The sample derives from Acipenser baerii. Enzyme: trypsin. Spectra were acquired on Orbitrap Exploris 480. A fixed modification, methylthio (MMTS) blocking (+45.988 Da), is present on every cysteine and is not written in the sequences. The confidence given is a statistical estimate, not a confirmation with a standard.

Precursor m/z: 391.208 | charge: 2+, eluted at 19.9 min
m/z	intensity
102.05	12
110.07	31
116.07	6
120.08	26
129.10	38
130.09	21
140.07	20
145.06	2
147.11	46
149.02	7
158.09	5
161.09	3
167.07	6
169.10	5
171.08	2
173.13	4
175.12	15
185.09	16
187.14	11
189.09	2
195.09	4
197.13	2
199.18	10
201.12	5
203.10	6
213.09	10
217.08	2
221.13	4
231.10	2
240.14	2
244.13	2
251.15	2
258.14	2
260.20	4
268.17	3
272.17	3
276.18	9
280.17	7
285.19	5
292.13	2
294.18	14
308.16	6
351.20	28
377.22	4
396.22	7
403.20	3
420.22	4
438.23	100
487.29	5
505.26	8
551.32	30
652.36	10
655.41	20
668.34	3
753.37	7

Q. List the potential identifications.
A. ETISGFK
P(correct): 99%
Also possible: none in contention

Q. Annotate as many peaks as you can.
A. a1 at 102.05, imm. F at 120.08, y1-H2O at 129.10, y1-NH3 at 130.09, internal SG at 145.06, y1 at 147.11, internal IS-CO at 173.13, internal IS at 201.12, a2 at 203.10, b2-H2O at 213.09, b2 at 231.10, internal ISG-H2O at 240.14, internal ISG at 258.14, internal SGF at 292.13, y2 at 294.18, y3 at 351.20, y4-H2O at 420.22, y4 at 438.23, y5 at 551.32, y6 at 652.36

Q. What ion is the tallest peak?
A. Identity of m/z 438.23: y4 - the last 4 residues (SGFK), charge 1+.

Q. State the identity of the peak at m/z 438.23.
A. You are looking at y4 at m/z 438.23, which corresponds to the last 4 residues (SGFK), charge 1+.